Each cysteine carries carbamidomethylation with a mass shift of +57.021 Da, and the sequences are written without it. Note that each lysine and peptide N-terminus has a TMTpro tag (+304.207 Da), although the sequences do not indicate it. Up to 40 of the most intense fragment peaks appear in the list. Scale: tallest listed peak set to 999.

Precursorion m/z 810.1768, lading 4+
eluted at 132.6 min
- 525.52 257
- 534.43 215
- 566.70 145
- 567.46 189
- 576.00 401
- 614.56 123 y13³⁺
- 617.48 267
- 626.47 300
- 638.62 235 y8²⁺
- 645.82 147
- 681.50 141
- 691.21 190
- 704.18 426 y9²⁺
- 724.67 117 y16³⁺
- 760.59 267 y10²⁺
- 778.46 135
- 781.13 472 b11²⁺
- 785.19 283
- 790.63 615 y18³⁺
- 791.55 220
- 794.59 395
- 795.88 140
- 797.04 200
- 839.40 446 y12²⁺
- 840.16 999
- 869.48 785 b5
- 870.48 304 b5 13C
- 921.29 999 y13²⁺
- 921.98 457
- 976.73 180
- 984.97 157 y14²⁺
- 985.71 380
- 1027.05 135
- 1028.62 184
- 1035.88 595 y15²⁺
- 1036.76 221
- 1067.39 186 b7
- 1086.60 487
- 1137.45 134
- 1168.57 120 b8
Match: STM(+15.99)DNPTTTQYASLMHSFILKAR (0.90)
Mods: oxidation on M3
Calculated mass: 3236.6819 Da
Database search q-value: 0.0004
Protein: Dynein light chain roadblock-type 1 (DYNLRB1, Q9NP97)
Location: 32-54
Order taken from the database: S1-N5, P6-T7, A12-S13, H16-R23

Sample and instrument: The sample originates from Homo sapiens. Experimental condition: strain: HEK293T; material: cell lysate, soluble fraction after heating; treatment: thermal gradient 42-62 °C (PISA); fraction: 3. The enzyme used for digestion was trypsin. For these measurements the instrument was Orbitrap Eclipse and fragmentation was done by CID. Fragments were measured at unit resolution, so match them within 0.5 m/z.